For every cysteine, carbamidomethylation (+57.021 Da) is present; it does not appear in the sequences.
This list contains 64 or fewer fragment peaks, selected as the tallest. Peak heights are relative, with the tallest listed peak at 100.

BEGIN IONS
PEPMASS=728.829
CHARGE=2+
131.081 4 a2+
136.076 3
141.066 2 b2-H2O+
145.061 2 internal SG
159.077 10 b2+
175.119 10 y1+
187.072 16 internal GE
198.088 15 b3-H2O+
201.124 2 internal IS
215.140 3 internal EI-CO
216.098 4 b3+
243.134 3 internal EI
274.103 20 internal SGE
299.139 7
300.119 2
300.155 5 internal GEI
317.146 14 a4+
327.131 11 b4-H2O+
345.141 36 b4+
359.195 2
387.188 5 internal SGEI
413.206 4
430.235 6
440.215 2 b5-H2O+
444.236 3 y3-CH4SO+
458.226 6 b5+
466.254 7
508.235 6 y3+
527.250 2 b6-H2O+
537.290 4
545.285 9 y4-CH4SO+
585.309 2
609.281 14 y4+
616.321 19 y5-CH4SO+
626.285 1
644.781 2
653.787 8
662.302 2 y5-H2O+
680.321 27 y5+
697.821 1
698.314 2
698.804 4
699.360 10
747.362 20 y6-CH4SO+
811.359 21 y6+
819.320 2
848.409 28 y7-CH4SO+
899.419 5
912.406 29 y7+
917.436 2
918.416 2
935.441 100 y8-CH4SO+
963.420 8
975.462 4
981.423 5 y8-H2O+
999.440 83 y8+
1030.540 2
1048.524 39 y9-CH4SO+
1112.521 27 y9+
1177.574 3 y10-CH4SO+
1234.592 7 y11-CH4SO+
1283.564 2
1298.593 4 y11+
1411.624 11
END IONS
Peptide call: ASGEISTMATWM[Oxidation]R (confident)
Molecular formula: C60H97N17O21S2
Calculated monoisotopic mass: 1455.6486 Da
Share of listed intensity explained: 86%
Backbone bonds with an ion: 10 of 12
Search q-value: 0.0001
From protein: Glutamate--cysteine ligase (LOC113492726, A0A7E5VCZ2)
Location: 589-601
Taxon: Trichoplusia ni
Precursor neutral mass: 1455.643 Da
Order not fixed by the main ion series: A1-S2, W11-M12

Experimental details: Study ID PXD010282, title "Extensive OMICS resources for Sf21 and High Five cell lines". The study covers Spodoptera frugiperda and Trichoplusia ni. Experimental condition: strain: High Five; material: cells; extract: tryptic peptides, high pH reversed-phase prefractionated; method: MaxQuant Andromeda peak list, HCD FTMS. Digested with trypsin. Fragment peaks have been charge-reduced to 1+ wherever their charge could be determined.